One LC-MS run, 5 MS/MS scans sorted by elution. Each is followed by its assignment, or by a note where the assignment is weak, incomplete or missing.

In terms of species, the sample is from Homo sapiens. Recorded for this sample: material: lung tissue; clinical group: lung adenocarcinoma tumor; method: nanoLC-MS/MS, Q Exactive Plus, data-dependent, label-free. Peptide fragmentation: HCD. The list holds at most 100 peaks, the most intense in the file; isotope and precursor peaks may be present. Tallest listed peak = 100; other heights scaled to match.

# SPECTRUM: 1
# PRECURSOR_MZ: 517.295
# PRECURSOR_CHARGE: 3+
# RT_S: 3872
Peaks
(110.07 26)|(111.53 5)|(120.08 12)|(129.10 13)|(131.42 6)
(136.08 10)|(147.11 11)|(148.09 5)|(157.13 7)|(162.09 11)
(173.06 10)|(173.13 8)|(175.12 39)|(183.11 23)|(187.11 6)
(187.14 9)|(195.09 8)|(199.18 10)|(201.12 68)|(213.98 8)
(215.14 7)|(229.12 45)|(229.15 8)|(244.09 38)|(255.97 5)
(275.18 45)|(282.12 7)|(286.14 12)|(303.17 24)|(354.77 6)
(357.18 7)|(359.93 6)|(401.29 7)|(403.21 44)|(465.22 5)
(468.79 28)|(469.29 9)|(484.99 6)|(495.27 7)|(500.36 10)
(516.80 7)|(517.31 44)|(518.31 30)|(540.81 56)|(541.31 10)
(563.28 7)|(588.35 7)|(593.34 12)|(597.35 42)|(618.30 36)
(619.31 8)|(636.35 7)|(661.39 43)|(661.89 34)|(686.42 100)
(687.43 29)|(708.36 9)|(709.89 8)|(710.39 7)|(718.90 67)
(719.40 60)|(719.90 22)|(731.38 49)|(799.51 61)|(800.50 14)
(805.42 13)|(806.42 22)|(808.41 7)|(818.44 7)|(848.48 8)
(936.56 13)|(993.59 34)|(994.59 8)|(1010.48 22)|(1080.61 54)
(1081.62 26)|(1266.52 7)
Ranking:
- IDGALSGHLGEVLIR	almost certain, 99%
Chemical formula: C68H116N20O21 | Matched intensity: 63% | Source protein: Small nuclear ribonucleoprotein F (SNRPF, P62306) | Location: 51-65 | Taxon: Homo sapiens
Fragment matches: [(175.12, "y1"), (401.29, "y3"), (500.36, "y4"), (686.42, "y6"), (799.51, "y7"), (936.56, "y8"), (468.79, "y8(2+)"), (993.59, "y9"), (1080.61, "y10"), (540.81, "y10(2+)"), (597.35, "y11(2+)"), (661.39, "y13(2+)"), (718.90, "y14(2+)"), (229.12, "b2"), (286.14, "b3"), (357.18, "b4"), (588.35, "y11-H2O(2+)"), (709.89, "y14-H2O(2+)"), (201.12, "a2"), (173.06, "internal-DG"), (195.09, "internal-GH"), (244.09, "internal-DGA"), (282.12, "internal-SGH"), (110.07, "immonium H"), (469.29, "y8(2+) iso1"), (541.31, "y10(2+) iso1"), (661.89, "y13(2+) iso1"), (687.43, "y6 iso1"), (710.39, "y14-H2O(2+) iso1"), (719.40, "y14(2+) iso1"), (719.90, "y14(2+) iso2"), (800.50, "y7 iso1"), (994.59, "y9 iso1"), (1081.62, "y10 iso1")]

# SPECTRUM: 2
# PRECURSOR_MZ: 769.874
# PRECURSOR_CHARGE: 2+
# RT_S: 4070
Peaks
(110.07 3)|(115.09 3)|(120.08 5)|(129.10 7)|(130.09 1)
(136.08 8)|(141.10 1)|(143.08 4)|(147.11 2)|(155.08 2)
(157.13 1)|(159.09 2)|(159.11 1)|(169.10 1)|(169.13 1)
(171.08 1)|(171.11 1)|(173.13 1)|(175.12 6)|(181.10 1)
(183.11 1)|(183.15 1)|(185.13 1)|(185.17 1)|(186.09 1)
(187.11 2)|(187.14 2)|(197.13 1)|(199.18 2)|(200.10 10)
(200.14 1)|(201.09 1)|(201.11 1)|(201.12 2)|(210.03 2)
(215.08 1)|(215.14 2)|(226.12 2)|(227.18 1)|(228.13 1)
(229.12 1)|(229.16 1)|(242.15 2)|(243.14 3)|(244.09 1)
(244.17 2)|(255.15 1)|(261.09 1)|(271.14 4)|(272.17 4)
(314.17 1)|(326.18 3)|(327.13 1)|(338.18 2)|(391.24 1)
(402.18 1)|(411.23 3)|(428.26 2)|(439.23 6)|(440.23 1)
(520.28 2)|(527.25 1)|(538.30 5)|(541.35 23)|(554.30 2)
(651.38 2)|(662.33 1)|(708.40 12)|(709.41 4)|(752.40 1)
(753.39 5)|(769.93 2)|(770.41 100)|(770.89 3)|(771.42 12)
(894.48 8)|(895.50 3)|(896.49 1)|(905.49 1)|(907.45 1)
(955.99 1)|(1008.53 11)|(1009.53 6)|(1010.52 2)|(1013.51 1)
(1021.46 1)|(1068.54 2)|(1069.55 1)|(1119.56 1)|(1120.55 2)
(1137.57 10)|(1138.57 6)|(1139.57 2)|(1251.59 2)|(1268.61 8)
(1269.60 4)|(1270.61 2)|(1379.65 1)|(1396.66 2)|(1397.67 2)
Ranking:
- AAGAMENWGLVTYR	almost certain, 99%
Chemical formula: C68H103N19O20S | Matched intensity: 37% | Source protein: Puromycin-sensitive aminopeptidase (NPEPPS, P55786) | Location: 314-327 | Taxon: Homo sapiens
Fragment matches: [(175.12, "y1"), (338.18, "y2"), (439.23, "y3"), (538.30, "y4"), (651.38, "y5"), (708.40, "y6"), (894.48, "y7"), (1008.53, "y8"), (1137.57, "y9"), (1268.61, "y10"), (1396.66, "y12"), (143.08, "b2"), (200.10, "b3"), (271.14, "b4"), (402.18, "b5"), (1119.56, "y9-H2O"), (1120.55, "y9-NH3"), (1251.59, "y10-NH3"), (1379.65, "y12-NH3"), (115.09, "a2"), (243.14, "a4"), (171.11, "internal-GL"), (173.13, "internal-VT-CO"), (183.11, "internal-VT-H2O"), (201.12, "internal-VT"), (244.09, "internal-EN"), (261.09, "internal-ME"), (136.08, "immonium Y"), (159.09, "immonium W"), (201.11, "b3 iso1"), (440.23, "y3 iso1"), (709.41, "y6 iso1"), (1009.53, "y8 iso1"), (1138.57, "y9 iso1"), (1139.57, "y9 iso2"), (1397.67, "y12 iso1")]

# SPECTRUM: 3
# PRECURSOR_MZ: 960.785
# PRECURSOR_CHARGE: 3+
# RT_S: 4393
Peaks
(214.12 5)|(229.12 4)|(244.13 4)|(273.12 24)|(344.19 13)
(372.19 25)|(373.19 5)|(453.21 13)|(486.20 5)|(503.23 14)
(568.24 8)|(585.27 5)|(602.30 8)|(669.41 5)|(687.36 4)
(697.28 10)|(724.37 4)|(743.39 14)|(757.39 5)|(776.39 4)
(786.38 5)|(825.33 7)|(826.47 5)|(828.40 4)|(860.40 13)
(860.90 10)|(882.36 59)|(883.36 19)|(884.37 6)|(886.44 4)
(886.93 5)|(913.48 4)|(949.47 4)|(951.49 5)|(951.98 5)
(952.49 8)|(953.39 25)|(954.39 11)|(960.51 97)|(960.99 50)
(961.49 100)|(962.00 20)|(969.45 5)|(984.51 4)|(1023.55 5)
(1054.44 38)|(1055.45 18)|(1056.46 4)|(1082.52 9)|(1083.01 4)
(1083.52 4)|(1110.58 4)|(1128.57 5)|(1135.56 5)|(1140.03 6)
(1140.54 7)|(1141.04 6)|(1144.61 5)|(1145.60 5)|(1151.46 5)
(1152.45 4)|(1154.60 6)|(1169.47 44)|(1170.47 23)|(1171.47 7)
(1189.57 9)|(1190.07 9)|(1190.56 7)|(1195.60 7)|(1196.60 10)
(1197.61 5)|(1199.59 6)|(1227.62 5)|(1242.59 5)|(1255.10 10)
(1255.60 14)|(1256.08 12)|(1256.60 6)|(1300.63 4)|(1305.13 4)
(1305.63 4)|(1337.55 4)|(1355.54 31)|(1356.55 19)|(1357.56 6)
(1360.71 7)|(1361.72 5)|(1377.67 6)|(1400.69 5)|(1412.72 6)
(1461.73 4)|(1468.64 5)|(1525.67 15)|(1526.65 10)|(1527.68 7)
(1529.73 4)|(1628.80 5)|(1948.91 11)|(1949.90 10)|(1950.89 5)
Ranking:
- SANVMVDSKPVNLGLWDTAGQEDYDR	almost certain, 99%
Chemical formula: C123H190N34O44S | Matched intensity: 50% | Source protein: Ras-related C3 botulinum toxin substrate 2 (RAC2, P15153) | Location: 41-66 | Taxon: Homo sapiens
Fragment matches: [(453.21, "y3"), (568.24, "y4"), (697.28, "y5"), (825.33, "y6"), (882.36, "y7"), (953.39, "y8"), (1054.44, "y9"), (1169.47, "y10"), (1355.54, "y11"), (1468.64, "y12"), (1525.67, "y13"), (1948.91, "y17"), (1082.52, "y19(2+)"), (1140.03, "y20(2+)"), (1189.57, "y21(2+)"), (1255.10, "y22(2+)"), (273.12, "b3"), (372.19, "b4"), (503.23, "b5"), (602.30, "b6"), (1128.57, "b11"), (1242.59, "b12"), (1412.72, "b14"), (1151.46, "y10-H2O"), (1337.55, "y11-H2O"), (486.20, "b5-NH3"), (585.27, "b6-NH3"), (1110.58, "b11-H2O"), (344.19, "a4"), (214.12, "internal-NV"), (373.19, "b4 iso1"), (883.36, "y7 iso1"), (954.39, "y8 iso1"), (1055.45, "y9 iso1"), (1056.46, "y9 iso2"), (1140.54, "y20(2+) iso1"), (1141.04, "y20(2+) iso2"), (1152.45, "y10-H2O iso1"), (1170.47, "y10 iso1"), (1171.47, "y10 iso2"), (1190.07, "y21(2+) iso1"), (1255.60, "y22(2+) iso1"), (1356.55, "y11 iso1"), (1357.56, "y11 iso2")]

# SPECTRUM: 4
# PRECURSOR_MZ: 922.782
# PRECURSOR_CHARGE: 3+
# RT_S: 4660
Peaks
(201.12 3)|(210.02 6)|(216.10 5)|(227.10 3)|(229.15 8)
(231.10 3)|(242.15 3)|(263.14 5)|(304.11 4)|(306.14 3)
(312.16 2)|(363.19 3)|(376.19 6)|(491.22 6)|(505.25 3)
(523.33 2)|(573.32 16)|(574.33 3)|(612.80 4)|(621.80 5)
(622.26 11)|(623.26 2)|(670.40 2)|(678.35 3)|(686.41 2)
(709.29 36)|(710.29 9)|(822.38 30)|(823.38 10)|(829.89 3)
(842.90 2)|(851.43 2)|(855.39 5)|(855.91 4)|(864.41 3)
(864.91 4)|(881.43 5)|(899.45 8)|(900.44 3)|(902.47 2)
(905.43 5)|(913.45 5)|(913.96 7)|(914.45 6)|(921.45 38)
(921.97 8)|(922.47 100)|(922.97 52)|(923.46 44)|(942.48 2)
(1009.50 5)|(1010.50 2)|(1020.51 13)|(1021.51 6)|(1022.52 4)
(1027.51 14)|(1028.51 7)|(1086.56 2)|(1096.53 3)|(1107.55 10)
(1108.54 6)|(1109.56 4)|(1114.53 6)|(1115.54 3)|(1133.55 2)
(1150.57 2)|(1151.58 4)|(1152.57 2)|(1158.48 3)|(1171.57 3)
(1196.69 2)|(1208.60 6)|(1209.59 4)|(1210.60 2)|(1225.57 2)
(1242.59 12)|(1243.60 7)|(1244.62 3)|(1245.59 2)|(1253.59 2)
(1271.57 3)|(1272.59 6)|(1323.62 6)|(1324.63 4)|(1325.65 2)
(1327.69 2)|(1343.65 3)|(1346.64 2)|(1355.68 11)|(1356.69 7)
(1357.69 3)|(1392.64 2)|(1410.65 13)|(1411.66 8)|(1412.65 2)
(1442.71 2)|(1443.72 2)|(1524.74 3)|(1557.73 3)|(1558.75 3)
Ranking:
- EEEIRELQSQISDTSVVLSMDNSR selected as M+1	highly likely, 90%
Chemical formula: C112H189N33O46S | Matched intensity: 49% | Source protein: Keratin, type II cytoskeletal 8 (KRT8, P05787) | Location: 229-252 | Taxon: Homo sapiens
Fragment matches: [(376.19, "y3"), (491.22, "y4"), (622.26, "y5"), (709.29, "y6"), (822.38, "y7"), (1020.51, "y9"), (1107.55, "y10"), (1208.60, "y11"), (1323.62, "y12"), (1410.65, "y13"), (899.45, "b7"), (1027.51, "b8"), (1114.53, "b9"), (1242.59, "b10"), (621.80, "b10(2+)"), (1355.68, "b11"), (678.35, "b11(2+)"), (1442.71, "b12"), (1557.73, "b13"), (829.89, "b14(2+)"), (1392.64, "y13-H2O"), (1245.59, "y22-NH3(2+)"), (881.43, "b7-H2O"), (1009.50, "b8-H2O"), (505.25, "b8-H2O(2+)"), (1096.53, "b9-H2O"), (1225.57, "b10-NH3"), (612.80, "b10-H2O(2+)"), (864.41, "b15-H2O(2+)"), (864.91, "b15-NH3(2+)"), (913.96, "b16-H2O(2+)"), (231.10, "a2"), (1327.69, "a11"), (201.12, "internal-IS"), (216.10, "internal-QS"), (242.15, "internal-LQ"), (304.11, "internal-SDT"), (623.26, "y5 iso1"), (710.29, "y6 iso1"), (823.38, "y7 iso1"), (900.44, "b7 iso1"), (914.45, "b16-H2O(2+) iso1"), (1021.51, "y9 iso1"), (1022.52, "y9 iso2"), (1028.51, "b8 iso1"), (1108.54, "y10 iso1"), (1115.54, "b9 iso1"), (1209.59, "y11 iso1"), (1210.60, "y11 iso2"), (1243.60, "b10 iso1"), (1356.69, "b11 iso1"), (1357.69, "b11 iso2"), (1411.66, "y13 iso1"), (1443.72, "b12 iso1"), (1558.75, "b13 iso1")]

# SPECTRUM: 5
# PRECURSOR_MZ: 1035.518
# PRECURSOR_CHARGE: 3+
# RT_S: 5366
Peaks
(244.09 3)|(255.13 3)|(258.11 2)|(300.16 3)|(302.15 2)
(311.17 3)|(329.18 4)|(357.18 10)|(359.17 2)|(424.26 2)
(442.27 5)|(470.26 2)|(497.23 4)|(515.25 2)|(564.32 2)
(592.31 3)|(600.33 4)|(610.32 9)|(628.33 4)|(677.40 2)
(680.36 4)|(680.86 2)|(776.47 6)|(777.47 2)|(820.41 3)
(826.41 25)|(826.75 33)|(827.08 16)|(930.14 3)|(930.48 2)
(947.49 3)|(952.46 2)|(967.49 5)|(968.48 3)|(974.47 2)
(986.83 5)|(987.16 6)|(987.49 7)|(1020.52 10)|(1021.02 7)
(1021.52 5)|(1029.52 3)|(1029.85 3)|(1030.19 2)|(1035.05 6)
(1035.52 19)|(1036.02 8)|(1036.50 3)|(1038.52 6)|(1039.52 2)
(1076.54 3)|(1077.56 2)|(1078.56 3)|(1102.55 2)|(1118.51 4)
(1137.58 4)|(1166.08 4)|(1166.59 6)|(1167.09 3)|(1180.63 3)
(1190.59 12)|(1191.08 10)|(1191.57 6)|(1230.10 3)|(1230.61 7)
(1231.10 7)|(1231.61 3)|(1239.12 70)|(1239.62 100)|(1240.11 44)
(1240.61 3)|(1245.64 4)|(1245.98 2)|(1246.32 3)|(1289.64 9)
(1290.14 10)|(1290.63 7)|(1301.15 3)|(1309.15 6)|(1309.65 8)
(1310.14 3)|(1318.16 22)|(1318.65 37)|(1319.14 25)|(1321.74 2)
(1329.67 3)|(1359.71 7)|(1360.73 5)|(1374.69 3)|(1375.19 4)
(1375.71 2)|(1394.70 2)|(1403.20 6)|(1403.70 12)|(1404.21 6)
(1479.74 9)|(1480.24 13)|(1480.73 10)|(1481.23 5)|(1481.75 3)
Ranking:
- GEIGLGTPPQN(deam)FTVAFDTGSSNLWVPSRR	more likely than not, 70%
- GEIGLGTPPQ(deam)NFTVAFDTGSSNLWVPSRR	less likely, 15%
Source protein: Napsin-A (NAPSA, O96009) | Location: 80-108 | Taxon: Homo sapiens
Fragment matches for the first candidate: [(1359.71, "y12"), (680.36, "y12(2+)"), (1020.52, "y18(2+)"), (1190.59, "y21(2+)"), (1239.12, "y22(2+)"), (1289.64, "y23(2+)"), (1318.16, "y24(2+)"), (1374.69, "y25(2+)"), (1403.20, "y26(2+)"), (300.16, "b3"), (357.18, "b4"), (470.26, "b5"), (628.33, "b7"), (1230.10, "y22-H2O(2+)"), (1230.61, "y22-NH3(2+)"), (1309.15, "y24-H2O(2+)"), (610.32, "b7-H2O"), (1394.70, "b14-H2O"), (329.18, "a4"), (442.27, "a5"), (600.33, "a7"), (1029.52, "precursor-H2O(3+)"), (1035.52, "precursor(3+)"), (244.09, "internal-QN(deam)"), (680.86, "y12(2+) iso1"), (1021.02, "y18(2+) iso1"), (1021.52, "y18(2+) iso2"), (1029.85, "precursor-H2O(3+) iso1"), (1030.19, "precursor-H2O(3+) iso2"), (1191.08, "y21(2+) iso1"), (1239.62, "y22(2+) iso1"), (1290.14, "y23(2+) iso1"), (1290.63, "y23(2+) iso2"), (1309.65, "y24-H2O(2+) iso1"), (1310.14, "y24-H2O(2+) iso2"), (1318.65, "y24(2+) iso1"), (1319.14, "y24(2+) iso2"), (1360.73, "y12 iso1"), (1375.19, "y25(2+) iso1"), (1403.70, "y26(2+) iso1"), (1404.21, "y26(2+) iso2")]